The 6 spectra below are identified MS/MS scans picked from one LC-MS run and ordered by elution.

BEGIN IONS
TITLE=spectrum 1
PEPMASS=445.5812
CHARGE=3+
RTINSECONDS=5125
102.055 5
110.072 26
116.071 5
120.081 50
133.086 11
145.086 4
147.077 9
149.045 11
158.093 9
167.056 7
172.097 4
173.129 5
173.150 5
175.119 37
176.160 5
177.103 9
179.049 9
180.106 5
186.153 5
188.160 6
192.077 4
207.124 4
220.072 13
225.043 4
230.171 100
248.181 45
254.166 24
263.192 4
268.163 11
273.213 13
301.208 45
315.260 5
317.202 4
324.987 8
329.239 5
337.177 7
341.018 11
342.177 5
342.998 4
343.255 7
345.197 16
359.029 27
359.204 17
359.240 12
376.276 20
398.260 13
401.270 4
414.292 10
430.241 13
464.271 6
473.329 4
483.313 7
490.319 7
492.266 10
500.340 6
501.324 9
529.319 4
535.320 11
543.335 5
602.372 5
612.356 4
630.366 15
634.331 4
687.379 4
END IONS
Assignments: 175.119 = y1 +R, 359.204 = y3 +PS, 180.106 = y3++, 430.241 = y4 +A, 634.331 = y6 +GF, 301.208 = b1 +[TMT6plex]-A, 414.292 = b2 +L, 501.324 = b3 +S, 630.366 = b4 +E, 158.093 = y1-NH3, 342.177 = y3-NH3, 483.313 = b3-H2O, 612.356 = b4-H2O, 273.213 = a1, 473.329 = a3, 602.372 = a4, 102.055 = imm. E, 120.081 = imm. F, 230.171 = tag ion
Candidate sequences:
#1 [TMT6plex]-ALSEAGFAPSR - 99%
Precursor error: +1.8 ppm; Backbone bonds with an ion: 8 of 10

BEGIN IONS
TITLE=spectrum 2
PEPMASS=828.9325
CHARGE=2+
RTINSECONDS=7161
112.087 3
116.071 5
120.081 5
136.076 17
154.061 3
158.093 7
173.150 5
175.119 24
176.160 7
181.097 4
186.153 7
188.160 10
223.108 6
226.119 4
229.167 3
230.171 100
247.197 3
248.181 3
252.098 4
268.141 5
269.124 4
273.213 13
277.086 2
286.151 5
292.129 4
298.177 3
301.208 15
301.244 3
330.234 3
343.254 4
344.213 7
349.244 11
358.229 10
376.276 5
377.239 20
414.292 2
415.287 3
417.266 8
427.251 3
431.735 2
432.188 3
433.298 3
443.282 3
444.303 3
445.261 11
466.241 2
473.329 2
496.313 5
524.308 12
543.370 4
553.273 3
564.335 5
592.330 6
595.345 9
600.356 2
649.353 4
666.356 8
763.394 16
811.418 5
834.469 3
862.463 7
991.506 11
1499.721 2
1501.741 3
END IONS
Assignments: 175.119 = y1 +R, 466.241 = y3 +YQ, 553.273 = y4 +S, 666.356 = y5 +L, 301.208 = b1 +[TMT6plex]-A, 358.229 = b2 +G, 445.261 = b3 +S, 592.330 = b4 +F, 649.353 = b5 +G, 763.394 = b6 +N, 862.463 = b7 +V, 991.506 = b8 +E, 158.093 = y1-NH3, 286.151 = y2-NH3, 427.251 = b3-H2O, 273.213 = a1, 330.234 = a2, 417.266 = a3, 564.335 = a4, 834.469 = a7, 292.129 = int. GSF, 112.087 = imm. R-NH3, 120.081 = imm. F, 136.076 = imm. Y, 230.171 = tag ion
Candidate sequences:
#1 [TMT6plex]-AGSFGNVELSYQR - 99%
Precursor error: +2.1 ppm; Backbone bonds with an ion: 11 of 12

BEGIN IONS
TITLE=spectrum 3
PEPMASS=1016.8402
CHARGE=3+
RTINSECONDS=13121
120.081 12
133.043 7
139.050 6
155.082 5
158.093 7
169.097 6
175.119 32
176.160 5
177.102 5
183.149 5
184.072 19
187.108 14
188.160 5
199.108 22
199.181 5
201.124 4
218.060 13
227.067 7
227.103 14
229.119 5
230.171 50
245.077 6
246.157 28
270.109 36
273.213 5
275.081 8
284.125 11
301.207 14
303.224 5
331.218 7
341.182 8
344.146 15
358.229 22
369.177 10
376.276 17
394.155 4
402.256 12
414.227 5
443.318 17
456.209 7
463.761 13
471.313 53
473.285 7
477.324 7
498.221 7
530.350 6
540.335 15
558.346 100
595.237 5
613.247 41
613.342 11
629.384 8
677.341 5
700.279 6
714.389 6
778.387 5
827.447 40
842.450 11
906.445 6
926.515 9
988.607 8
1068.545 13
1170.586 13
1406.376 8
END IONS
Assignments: 175.119 = y1 +R, 246.157 = y2 +A, 473.285 = y4 +NI, 677.341 = y6 +GM[Oxidation], 778.387 = y7 +T, 906.445 = y9 +GA, 301.207 = b1 +[TMT6plex]-A, 358.229 = b2 +G, 471.313 = b3 +I, 558.346 = b4 +S, 827.447 = b7 +PGD, 926.515 = b8 +V, 1170.586 = b10 +ED, 158.093 = y1-NH3, 613.342 = y6-CH4SO, 714.389 = y7-CH4SO, 842.450 = y9-CH4SO, 1068.545 = y11-CH4SO, 540.335 = b4-H2O, 273.213 = a1, 443.318 = a3, 530.350 = a4, 155.082 = int. PG, 199.108 = int. PE-CO, 201.124 = int. IS, 218.060 = int. GC[Carbamidomethyl], 227.067 = int. ED-H2O, 227.103 = int. PE, 229.119 = int. VE, 245.077 = int. ED, 270.109 = int. PGD, 275.081 = int. GC[Carbamidomethyl]G, 284.125 = int. PEG, 344.146 = int. DVE, 369.177 = int. PGDV, 456.209 = int. PEGAT, 498.221 = int. PGDVE, 613.247 = int. PGDVED, 120.081 = imm. F, 133.043 = imm. C(cam), 230.171 = tag ion
Candidate sequences:
#1 [TMT6plex]-AGISPGDVEDVIIGC[Carbamidomethyl]GFPEGATGM[Oxidation]NIAR - 90%
Precursor error: +3.0 ppm; Backbone bonds with an ion: 13 of 27; Taxon: Emiliania huxleyi

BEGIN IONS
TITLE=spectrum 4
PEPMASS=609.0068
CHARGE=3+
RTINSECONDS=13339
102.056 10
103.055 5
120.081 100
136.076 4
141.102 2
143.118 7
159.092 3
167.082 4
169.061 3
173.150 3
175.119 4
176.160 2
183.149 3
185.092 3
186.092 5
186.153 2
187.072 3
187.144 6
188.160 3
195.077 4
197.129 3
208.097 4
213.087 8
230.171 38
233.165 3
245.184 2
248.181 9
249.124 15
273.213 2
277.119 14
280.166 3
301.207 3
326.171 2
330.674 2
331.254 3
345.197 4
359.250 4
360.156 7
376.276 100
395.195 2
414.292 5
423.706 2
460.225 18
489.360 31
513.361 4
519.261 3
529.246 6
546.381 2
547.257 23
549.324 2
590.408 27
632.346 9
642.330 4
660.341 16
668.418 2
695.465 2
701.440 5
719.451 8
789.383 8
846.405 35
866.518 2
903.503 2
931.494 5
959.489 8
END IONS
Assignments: 376.276 = y1 +K[TMT6plex], 489.360 = y2 +L, 245.184 = y2++, 590.408 = y3 +T, 719.451 = y4 +E, 866.518 = y5 +F, 345.197 = b1 +[TMT6plex]-D, 460.225 = b2 +D, 547.257 = b3 +S, 660.341 = b4 +I, 789.383 = b5 +E, 846.405 = b6 +G, 959.489 = b7 +I, 359.250 = y1-NH3, 701.440 = y4-H2O, 529.246 = b3-H2O, 642.330 = b4-H2O, 519.261 = a3, 632.346 = a4, 931.494 = a7, 169.061 = int. EG-H2O, 187.072 = int. EG, 249.124 = int. FE-CO, 277.119 = int. FE, 102.056 = imm. E, 120.081 = imm. F, 230.171 = tag ion
Candidate sequences:
#1 [TMT6plex]-DDSIEGIFETLK[TMT6plex] - 99%
Precursor error: +3.5 ppm; Backbone bonds with an ion: 11 of 11

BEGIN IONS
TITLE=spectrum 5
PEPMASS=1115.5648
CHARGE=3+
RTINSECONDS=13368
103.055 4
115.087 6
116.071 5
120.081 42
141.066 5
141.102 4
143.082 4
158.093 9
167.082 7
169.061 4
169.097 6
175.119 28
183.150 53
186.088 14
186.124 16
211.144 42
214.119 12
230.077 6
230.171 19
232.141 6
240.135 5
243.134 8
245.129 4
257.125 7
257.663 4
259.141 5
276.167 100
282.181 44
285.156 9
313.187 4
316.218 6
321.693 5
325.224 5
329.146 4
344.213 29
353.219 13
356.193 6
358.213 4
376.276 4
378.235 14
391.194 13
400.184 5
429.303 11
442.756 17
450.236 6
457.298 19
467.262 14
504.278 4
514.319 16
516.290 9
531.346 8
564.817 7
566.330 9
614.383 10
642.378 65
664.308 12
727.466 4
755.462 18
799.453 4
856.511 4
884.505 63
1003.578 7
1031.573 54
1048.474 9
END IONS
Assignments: 175.119 = y1 +R, 276.167 = y2 +T, 391.194 = y3 +D, 504.278 = y4 +L, 664.308 = y5 +C[Carbamidomethyl], 1048.474 = y9, 344.213 = b1 +[TMT6plex]-N, 457.298 = b2 +I, 514.319 = b3 +G, 642.378 = b4 +Q, 755.462 = b5 +I, 884.505 = b6 +E, 1031.573 = b7 +F, 158.093 = y1-NH3, 259.141 = y2-NH3, 316.218 = a1, 429.303 = a2, 614.383 = a4, 727.466 = a5, 856.511 = a6, 1003.578 = a7, 115.087 = int. AA-CO, 143.082 = int. AA, 183.150 = int. PL-CO, 186.088 = int. GQ, 186.124 = int. NV-CO, 211.144 = int. PL, 214.119 = int. NV, 230.077 = int. DN, 243.134 = int. IE, 245.129 = int. FP, 257.125 = int. AAN, 282.181 = int. PLA, 285.156 = int. ANV, 313.187 = int. NVV, 329.146 = int. DNV, 353.219 = int. PLAA, 356.193 = int. AANV, 358.213 = int. FPL, 400.184 = int. VADN, 467.262 = int. PLAAN, 566.330 = int. PLAANV, 120.081 = imm. F, 230.171 = tag ion
Candidate sequences:
#1 [TMT6plex]-NIGQIEFPLAANVVADNVDSPSAEC[Carbamidomethyl]LDTR - 90%
Precursor error: +5.0 ppm; Backbone bonds with an ion: 13 of 28

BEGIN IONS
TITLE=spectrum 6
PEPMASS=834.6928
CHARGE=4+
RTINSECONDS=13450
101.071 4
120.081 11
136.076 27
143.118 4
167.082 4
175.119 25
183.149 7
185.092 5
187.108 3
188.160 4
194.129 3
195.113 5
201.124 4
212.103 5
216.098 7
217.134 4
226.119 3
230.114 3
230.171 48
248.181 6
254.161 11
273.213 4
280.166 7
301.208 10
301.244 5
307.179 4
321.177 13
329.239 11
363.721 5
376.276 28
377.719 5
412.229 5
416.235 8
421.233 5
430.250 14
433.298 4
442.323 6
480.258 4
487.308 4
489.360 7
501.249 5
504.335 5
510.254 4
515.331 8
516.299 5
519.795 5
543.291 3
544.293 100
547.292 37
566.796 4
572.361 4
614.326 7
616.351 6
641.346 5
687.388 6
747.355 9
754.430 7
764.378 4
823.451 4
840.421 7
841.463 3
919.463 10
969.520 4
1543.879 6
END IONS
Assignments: 175.119 = y1 +R, 614.326 = y5, 840.421 = y7 +PE, 547.292 = y9++ +PR, 301.208 = b1 +[TMT6plex]-A, 430.250 = b2 +E, 544.293 = b3 +N, 641.346 = b4 +P, 754.430 = b5 +L, 841.463 = b6 +S, 969.520 = b7 +Q, 823.451 = b6-H2O, 273.213 = a1, 516.299 = a3, 201.124 = int. LS, 212.103 = int. NP, 216.098 = int. SQ, 230.114 = int. TQ, 254.161 = int. PR, 480.258 = int. PRPE, 101.071 = imm. Q, 136.076 = imm. Y, 230.171 = tag ion
Candidate sequences:
#1 [TMT6plex]-AENPLSQYGIDVTQVLIGDPRPEPNLDR - 90%
Precursor error: +1.8 ppm; Backbone bonds with an ion: 11 of 27

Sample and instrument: Sample: Emiliania huxleyi. The digestion used trypsin. The mass spectrometer used was Q Exactive HF, with HCD as the fragmentation method.